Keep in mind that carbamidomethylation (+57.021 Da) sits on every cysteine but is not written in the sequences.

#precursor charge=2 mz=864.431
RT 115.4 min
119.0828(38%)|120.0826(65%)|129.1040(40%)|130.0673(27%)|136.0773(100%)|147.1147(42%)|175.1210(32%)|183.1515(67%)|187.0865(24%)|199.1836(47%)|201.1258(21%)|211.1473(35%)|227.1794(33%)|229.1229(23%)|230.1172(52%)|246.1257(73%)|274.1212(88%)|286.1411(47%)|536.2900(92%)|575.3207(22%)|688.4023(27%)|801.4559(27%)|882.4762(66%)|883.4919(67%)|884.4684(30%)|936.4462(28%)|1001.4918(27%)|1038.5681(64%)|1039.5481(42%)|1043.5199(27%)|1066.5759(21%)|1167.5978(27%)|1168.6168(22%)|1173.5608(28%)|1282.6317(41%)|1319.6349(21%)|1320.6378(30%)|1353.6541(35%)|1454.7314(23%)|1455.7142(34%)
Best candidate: SWTADEGVFDNFVLK
Probability: 0.99
Mods: none
Calculated monoisotopic mass: 1726.8203 Da
Matched intensity: 37%
Protein: Tenascin (TNC, P24821)
Protein positions: 1639-1653
Termini: one end was not made by the enzyme
Order not shown by the fragments: S1-W2, G7-V8, F9-L14
Peak annotations:
120.0826  immonium F
129.1040  y1-H2O
147.1147  y1
246.1257  a2
274.1212  b2
286.1411  int(EGV)
882.4762  y7
1038.5681  y9
1167.5978  y10
1282.6317  y11
1353.6541  y12
1454.7314  y13

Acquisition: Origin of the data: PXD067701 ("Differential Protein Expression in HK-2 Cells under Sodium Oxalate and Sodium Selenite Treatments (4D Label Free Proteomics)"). Taxon: Homo sapiens. Recorded for this sample: strain: HK-2; material: cells. Proteolytic enzyme: trypsin. The instrument in this experiment was Q Exactive; ions were fragmented by HCD.